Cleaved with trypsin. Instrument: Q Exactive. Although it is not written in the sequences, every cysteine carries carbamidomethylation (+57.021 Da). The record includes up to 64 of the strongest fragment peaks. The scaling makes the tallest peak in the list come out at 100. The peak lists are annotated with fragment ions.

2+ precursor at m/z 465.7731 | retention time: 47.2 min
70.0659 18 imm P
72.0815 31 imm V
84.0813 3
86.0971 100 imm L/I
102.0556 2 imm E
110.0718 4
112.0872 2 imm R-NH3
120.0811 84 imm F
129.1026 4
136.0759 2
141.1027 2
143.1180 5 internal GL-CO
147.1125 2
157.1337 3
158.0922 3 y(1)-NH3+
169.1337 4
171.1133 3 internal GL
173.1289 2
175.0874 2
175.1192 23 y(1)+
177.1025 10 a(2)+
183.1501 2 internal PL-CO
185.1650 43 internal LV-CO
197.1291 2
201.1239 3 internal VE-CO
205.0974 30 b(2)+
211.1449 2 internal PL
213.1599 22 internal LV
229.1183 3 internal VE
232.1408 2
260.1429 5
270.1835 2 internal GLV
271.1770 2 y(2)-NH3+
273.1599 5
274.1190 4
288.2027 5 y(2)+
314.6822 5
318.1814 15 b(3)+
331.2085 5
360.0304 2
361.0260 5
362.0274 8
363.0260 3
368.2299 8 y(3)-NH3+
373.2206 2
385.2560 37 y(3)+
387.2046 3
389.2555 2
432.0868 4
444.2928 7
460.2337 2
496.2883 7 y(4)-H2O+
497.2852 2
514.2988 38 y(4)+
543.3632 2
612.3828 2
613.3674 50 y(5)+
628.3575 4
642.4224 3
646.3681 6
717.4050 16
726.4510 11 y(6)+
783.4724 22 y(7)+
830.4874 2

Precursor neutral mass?
By the relation M = (m/z − 1.00728) × 2, M is 929.532 Da.

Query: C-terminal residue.
Arginine, written R.

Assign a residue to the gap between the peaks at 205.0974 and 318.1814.
Measured gap 113.0840 versus residue mass 113.0841: a match to leucine or isoleucine (L/I).

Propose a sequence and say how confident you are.
FGLVEPLR
Estimated probability: 99%

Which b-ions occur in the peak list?
b2 and b3.